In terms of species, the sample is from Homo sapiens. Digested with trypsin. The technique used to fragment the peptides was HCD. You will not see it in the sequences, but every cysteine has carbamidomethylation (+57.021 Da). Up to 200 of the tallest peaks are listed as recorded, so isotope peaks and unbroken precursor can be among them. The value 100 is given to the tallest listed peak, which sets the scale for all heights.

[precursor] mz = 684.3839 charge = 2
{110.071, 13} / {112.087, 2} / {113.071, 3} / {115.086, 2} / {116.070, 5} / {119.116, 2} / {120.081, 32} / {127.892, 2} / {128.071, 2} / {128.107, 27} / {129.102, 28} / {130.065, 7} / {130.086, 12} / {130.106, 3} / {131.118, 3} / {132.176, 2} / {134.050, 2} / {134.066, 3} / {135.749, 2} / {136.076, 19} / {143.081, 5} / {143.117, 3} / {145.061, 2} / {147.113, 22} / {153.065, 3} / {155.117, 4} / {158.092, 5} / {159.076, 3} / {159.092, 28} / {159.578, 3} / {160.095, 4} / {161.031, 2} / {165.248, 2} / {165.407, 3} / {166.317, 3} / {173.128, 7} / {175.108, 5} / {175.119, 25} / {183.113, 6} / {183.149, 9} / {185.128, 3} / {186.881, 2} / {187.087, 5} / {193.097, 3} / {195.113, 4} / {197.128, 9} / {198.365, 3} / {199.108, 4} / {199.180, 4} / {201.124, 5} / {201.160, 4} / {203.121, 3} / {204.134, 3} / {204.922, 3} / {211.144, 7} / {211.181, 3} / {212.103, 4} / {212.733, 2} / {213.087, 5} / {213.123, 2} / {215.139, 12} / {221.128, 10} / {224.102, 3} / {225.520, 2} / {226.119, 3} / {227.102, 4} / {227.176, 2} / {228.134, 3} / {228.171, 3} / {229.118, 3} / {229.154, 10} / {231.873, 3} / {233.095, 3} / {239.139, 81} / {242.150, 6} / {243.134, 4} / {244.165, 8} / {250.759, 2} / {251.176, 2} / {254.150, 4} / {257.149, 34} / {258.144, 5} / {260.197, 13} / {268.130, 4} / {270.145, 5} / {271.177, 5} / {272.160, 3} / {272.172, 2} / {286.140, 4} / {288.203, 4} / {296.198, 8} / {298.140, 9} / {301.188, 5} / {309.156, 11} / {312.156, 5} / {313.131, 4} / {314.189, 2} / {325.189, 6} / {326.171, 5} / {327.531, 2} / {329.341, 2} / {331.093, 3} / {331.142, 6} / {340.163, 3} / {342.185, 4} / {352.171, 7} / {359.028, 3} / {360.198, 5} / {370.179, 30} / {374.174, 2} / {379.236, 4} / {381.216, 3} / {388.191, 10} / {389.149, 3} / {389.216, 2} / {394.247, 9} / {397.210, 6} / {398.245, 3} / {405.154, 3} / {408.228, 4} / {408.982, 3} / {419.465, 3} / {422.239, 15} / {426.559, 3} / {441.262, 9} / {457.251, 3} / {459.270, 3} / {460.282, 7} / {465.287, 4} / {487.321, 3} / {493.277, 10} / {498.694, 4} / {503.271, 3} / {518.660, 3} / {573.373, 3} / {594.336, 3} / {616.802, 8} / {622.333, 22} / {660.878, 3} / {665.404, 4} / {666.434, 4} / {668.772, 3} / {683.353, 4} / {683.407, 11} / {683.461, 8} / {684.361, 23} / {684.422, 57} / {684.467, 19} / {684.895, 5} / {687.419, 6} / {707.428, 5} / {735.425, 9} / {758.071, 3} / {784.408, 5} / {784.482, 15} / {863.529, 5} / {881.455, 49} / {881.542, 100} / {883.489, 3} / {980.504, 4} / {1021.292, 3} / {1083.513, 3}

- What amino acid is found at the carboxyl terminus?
  It is lysine (K).

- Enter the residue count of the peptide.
  Number of residues: 12.

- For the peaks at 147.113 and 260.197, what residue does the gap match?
  The gap is 113.084, which matches leucine or isoleucine (L/I), residue mass 113.084.

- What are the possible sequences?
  {"[Acetyl]-LTMVPPNIAELK": "near certain"}

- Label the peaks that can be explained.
  128.107: a1+, 129.102: y1-H2O+, 130.086: y1-NH3+, 130.106: y1-H2O+ isotope, 147.113: y1+, 229.154: a2+, 239.139: b2-H2O+, 257.149: b2+, 260.197: y2+, 309.156: internal PPN, 325.189: internal PNI, 360.198: a3+, 370.179: b3-H2O+, 388.191: b3+, 408.228: internal VPPN, 422.239: internal PPNI, 441.262: y8++, 460.282: y4+, 493.277: internal PPNIA

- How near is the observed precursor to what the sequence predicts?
  By calculation the m/z is 684.3838, which means an error of +0.2 ppm.

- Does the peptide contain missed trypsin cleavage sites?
  There are none.

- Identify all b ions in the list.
  b2 and b3.